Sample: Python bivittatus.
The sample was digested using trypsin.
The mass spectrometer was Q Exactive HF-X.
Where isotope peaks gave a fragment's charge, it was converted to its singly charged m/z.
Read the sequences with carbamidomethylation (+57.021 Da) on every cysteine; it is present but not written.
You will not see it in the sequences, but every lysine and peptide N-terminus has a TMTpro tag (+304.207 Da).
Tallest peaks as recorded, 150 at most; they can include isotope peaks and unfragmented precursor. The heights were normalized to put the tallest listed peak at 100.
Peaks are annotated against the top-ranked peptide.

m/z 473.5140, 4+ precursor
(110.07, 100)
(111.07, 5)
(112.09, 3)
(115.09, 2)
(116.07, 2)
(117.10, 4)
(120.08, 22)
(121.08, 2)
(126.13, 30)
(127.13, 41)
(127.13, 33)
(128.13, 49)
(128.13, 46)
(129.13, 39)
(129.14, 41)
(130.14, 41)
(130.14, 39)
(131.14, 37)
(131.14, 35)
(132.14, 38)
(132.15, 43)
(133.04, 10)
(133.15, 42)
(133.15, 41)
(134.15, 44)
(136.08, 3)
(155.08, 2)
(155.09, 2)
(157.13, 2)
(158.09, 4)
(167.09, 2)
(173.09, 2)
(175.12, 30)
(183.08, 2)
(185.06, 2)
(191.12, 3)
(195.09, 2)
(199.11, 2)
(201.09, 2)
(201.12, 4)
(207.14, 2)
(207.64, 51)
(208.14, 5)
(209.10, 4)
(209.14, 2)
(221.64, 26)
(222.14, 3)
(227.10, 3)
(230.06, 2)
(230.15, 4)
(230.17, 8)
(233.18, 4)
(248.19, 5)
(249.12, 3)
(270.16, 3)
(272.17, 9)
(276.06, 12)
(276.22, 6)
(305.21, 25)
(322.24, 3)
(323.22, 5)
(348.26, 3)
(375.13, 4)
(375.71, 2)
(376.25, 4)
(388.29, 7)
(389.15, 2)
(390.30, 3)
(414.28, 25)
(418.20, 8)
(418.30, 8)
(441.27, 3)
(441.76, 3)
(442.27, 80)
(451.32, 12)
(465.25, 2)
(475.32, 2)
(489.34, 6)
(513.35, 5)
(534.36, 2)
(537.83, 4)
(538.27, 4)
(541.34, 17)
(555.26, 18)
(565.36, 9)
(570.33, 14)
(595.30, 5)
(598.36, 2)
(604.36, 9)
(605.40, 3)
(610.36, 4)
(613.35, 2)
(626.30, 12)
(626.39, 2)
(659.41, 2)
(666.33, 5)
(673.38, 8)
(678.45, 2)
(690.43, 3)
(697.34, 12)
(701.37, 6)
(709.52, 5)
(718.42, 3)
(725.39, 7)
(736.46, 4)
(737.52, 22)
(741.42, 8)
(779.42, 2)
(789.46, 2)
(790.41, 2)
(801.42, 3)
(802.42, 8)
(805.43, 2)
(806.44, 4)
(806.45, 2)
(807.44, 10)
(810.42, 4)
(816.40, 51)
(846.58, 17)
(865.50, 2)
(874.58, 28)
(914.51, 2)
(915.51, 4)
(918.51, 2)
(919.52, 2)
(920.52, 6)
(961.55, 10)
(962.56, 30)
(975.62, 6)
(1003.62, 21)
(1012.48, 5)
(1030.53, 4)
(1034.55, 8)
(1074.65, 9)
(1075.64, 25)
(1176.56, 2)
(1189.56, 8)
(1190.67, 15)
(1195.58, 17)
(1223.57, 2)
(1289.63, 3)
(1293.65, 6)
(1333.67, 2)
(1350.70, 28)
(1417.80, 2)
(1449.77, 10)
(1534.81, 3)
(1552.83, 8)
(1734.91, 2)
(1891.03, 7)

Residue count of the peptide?
It has 10 residues.

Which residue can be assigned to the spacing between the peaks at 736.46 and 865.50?
Difference 129.04, in line with glutamate (E) (residue mass 129.04).

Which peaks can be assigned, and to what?
110.07 [H immonium], 111.07 [H immonium iso1], 112.09 [R-NH3 immonium], 126.13 [reporter ion], 127.13 [reporter ion], 127.13 [reporter ion], 128.13 [reporter ion], 128.13 [reporter ion], 129.13 [reporter ion], 129.14 [reporter ion], 130.14 [reporter ion], 130.14 [reporter ion], 131.14 [reporter ion], 131.14 [reporter ion], 132.14 [reporter ion], 132.15 [reporter ion], 133.04 [C(cam) immonium], 133.15 [reporter ion], 133.15 [reporter ion], 134.15 [reporter ion], 158.09 [y1-NH3], 175.12 [y1], 199.11 [int PE-CO], 221.64 [b1 2+], 222.14 [b1 2+ iso1], 227.10 [int PE], 276.06 [int CD], 305.21 [tag ion], 375.13 [int VCD], 389.15 [int CDL], 414.28 [a1], 442.27 [b1], 465.25 [b5 2+], 513.35 [a2], 541.34 [b2], 659.41 [int PEK], 673.38 [a3], 701.37 [b3], 725.39 [y9 2+], 736.46 [y3], 816.40 [b4], 865.50 [y4], 962.56 [y5], 1075.64 [y6], 1190.67 [y7], 1333.67 [y8-NH3], 1350.70 [y8], 1449.77 [y9], 1891.03 [prec]

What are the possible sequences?
#1 HVCDLPEKER 99%

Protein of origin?
Integrin beta (ITGB4, A0A9F2QX09), residues 429 to 438.

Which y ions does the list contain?
y1, y3, y4, y5, y6, y7, y8 and y9.